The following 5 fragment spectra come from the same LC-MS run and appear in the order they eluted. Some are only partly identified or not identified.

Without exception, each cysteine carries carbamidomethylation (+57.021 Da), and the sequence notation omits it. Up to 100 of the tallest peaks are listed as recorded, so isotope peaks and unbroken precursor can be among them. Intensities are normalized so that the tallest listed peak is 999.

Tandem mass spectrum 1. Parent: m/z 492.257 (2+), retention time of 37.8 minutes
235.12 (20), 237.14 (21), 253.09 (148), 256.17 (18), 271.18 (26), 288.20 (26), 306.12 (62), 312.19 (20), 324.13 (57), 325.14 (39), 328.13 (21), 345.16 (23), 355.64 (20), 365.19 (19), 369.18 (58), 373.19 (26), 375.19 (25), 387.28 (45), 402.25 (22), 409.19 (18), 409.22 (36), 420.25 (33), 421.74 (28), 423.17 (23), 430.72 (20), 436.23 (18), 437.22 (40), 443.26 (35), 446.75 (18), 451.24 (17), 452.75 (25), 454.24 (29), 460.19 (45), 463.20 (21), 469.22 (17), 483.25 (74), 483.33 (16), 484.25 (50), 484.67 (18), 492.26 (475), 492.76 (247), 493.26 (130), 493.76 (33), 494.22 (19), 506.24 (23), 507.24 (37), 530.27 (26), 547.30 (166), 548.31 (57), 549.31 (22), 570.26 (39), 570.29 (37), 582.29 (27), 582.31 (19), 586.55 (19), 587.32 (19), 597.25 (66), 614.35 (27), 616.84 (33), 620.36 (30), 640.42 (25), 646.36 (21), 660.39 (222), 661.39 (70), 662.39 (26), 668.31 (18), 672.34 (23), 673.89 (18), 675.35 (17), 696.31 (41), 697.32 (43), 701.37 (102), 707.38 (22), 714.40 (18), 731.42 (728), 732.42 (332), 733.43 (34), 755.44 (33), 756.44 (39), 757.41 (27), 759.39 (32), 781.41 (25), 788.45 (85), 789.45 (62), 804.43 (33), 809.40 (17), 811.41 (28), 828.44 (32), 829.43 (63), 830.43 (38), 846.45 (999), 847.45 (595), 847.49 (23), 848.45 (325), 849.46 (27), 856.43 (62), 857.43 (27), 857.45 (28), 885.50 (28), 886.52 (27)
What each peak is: 547.30 y(4), 660.39 y(5), 731.42 y(6), 846.45 y(7), 253.09 b(2), 324.13 b(3), 437.22 b(4), 809.40 b(7), 530.27 y(4)-NH3, 714.40 y(6)-NH3, 828.44 y(7)-H2O, 829.43 y(7)-NH3, 306.12 b(3)-H2O, 409.22 a(4), 781.41 a(7), 483.25 p-H2O^2, 492.26 p^2, 373.19 int(WSV), 492.76 p^2 M+1, 493.26 p^2 M+2, 493.76 p^2 M+3, 548.31 y(4) M+1, 549.31 y(4) M+2, 661.39 y(5) M+1, 662.39 y(5) M+2, 732.42 y(6) M+1, 733.43 y(6) M+2, 830.43 y(7)-NH3 M+1, 847.45 y(7) M+1, 848.45 y(7) M+2, 849.46 y(7) M+3
Possible sequences: {"HDALWSVR": 0.25, "HDAWLSVR": 0.15}
These differ by one swap of neighbours.

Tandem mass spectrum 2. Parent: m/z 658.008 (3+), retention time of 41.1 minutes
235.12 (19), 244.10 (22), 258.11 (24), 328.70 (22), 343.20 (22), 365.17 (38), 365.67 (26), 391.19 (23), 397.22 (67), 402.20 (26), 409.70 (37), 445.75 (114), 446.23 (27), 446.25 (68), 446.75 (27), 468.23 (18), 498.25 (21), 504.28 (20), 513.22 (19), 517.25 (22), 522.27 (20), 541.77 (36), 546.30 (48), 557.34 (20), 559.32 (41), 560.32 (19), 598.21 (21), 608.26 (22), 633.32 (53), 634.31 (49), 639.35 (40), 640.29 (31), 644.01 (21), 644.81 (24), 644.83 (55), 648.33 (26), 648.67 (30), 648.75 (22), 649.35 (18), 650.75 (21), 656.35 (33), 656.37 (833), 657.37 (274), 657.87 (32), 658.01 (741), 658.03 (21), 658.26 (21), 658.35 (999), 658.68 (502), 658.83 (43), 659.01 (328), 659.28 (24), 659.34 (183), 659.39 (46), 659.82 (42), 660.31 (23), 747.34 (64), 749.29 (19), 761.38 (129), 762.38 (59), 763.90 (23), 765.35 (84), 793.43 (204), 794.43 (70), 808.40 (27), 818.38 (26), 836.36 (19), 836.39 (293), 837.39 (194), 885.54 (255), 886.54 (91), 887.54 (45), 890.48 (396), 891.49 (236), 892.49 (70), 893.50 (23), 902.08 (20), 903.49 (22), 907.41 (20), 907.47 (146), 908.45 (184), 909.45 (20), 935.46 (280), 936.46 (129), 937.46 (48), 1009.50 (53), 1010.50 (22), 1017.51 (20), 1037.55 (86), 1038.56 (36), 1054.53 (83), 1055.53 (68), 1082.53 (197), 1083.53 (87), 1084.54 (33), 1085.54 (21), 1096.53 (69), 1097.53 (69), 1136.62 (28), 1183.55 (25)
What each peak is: -
Possible sequences: no reliable match

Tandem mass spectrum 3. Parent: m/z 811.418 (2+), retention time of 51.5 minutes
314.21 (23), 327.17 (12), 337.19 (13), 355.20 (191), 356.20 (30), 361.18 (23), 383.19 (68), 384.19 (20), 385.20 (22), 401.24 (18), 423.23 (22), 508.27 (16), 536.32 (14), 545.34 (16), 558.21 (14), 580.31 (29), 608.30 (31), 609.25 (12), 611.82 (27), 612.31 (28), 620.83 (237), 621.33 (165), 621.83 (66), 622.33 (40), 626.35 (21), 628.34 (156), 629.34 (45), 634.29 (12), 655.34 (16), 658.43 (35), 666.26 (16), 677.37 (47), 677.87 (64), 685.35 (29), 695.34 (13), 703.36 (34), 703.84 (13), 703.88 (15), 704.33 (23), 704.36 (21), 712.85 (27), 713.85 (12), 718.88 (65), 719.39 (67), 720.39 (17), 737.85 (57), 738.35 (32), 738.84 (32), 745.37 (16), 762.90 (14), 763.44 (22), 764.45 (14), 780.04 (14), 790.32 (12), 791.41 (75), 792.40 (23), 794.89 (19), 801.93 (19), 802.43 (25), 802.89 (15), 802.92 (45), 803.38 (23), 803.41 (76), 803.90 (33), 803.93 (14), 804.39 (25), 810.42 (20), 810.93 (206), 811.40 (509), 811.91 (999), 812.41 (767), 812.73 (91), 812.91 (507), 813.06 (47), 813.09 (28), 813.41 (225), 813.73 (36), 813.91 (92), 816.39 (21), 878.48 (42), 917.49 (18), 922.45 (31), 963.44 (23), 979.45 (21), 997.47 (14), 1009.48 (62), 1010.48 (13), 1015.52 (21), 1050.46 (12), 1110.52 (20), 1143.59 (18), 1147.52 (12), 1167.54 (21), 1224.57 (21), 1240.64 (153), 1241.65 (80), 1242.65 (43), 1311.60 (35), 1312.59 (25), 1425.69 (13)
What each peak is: -
Possible sequences: no confident match

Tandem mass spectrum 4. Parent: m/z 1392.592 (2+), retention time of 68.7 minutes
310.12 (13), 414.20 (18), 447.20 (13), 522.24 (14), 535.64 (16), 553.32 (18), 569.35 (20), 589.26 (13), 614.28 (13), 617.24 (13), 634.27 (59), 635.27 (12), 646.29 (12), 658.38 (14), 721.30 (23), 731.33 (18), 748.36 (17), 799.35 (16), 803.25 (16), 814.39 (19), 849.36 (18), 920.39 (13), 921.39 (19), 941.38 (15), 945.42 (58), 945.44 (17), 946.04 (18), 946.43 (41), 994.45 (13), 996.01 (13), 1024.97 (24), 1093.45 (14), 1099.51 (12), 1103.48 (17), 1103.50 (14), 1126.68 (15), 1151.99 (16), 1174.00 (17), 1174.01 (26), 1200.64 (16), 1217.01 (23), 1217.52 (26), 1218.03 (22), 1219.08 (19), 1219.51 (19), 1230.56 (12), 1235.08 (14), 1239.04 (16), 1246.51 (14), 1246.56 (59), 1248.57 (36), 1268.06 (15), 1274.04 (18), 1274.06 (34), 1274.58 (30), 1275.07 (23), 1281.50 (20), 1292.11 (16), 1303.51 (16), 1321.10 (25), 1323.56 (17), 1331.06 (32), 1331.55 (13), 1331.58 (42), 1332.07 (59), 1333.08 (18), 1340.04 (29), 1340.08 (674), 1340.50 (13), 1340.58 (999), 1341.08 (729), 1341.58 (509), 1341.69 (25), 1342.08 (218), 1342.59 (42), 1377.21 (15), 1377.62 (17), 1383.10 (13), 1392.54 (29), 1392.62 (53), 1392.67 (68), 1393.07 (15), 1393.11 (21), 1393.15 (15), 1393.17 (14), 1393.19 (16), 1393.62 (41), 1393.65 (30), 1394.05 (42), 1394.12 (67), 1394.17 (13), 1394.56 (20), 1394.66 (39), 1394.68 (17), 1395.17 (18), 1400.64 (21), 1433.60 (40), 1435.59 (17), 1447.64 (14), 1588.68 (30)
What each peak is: -
Possible sequences: unknown

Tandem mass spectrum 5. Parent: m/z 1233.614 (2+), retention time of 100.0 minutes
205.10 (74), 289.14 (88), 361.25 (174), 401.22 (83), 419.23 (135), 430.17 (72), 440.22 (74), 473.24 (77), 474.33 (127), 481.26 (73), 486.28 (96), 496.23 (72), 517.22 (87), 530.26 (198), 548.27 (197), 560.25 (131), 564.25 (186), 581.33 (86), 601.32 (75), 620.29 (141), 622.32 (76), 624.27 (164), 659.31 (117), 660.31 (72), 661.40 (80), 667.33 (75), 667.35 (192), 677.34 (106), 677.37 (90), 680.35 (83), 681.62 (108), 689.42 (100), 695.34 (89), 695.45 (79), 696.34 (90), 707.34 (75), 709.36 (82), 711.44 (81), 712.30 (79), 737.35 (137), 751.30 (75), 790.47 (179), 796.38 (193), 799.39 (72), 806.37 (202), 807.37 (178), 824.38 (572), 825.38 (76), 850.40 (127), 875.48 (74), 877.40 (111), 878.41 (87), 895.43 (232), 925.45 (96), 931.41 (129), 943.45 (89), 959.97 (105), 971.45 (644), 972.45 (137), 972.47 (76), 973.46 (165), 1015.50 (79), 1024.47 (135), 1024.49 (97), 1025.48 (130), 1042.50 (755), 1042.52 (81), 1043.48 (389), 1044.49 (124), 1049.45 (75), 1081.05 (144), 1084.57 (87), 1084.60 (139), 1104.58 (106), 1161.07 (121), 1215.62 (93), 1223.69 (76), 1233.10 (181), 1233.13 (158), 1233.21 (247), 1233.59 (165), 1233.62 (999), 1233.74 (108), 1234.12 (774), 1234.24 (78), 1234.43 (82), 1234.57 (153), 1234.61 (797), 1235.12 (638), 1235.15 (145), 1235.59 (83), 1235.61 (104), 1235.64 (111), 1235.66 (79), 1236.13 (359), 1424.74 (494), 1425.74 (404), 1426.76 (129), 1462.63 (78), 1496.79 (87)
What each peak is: -
Possible sequences: unknown

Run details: Sample from Adineta vaga. The proteins were cleaved with trypsin. Run on timsTOF Pro.